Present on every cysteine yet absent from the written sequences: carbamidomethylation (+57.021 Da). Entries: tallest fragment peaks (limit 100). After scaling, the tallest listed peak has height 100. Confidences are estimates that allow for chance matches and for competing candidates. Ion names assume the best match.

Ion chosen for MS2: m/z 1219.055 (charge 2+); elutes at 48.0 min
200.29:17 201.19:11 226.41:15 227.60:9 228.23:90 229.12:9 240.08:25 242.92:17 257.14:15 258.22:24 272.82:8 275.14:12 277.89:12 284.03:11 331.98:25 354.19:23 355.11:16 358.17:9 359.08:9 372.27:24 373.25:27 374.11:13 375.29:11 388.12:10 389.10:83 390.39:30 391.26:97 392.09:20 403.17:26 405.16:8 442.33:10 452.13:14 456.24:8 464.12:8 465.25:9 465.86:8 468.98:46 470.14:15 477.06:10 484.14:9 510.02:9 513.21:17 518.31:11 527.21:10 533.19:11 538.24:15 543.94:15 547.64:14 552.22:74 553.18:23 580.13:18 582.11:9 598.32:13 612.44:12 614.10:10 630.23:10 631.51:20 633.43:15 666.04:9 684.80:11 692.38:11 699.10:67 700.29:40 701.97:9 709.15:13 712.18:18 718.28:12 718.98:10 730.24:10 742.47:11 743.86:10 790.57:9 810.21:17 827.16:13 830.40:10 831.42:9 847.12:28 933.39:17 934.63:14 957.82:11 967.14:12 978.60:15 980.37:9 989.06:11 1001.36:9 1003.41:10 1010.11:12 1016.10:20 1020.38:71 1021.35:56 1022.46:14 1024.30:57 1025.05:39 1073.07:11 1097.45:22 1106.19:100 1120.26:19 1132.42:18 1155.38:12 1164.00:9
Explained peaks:
275.14,y2
389.10,y3
552.22,y4
699.10,y5
933.39,y7
1020.38,y8
1024.30,y18^2
228.23,b2
391.26,b3
630.23,b6
257.14,y2-18
1003.41,y8-17
373.25,b3-18
392.09,b3 M+1
553.18,y4 M+1
700.29,y5 M+1
1021.35,y8 M+1
Hits:
* NLYPAANDQDDTVSSFFYNQK - 99%
Monoisotopic mass: 2436.0870 Da | Backbone bonds with an ion: 9 of 20 | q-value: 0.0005 | From protein: Uncharacterized protein YdjN (ydjN, O34353) | Location: 157-177 | Taxon: Bacillus subtilis | Precursor neutral mass: 2436.095 Da | Stretches of unproven order: N1-L2, P4-A6, N7-V13, S15-F16, Q20-K21

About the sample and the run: Sample origin: Bacillus subtilis subsp. subtilis NCIB 3610 = ATCC 6051 = DSM 10. Sample details: strain: NCIB 3610; material: pellicle biofilm cells; time: 32 h. Peptides were produced with trypsin as the protease. Precursor fragmentation: HCD. Fragment m/z values are accurate only to about 0.5.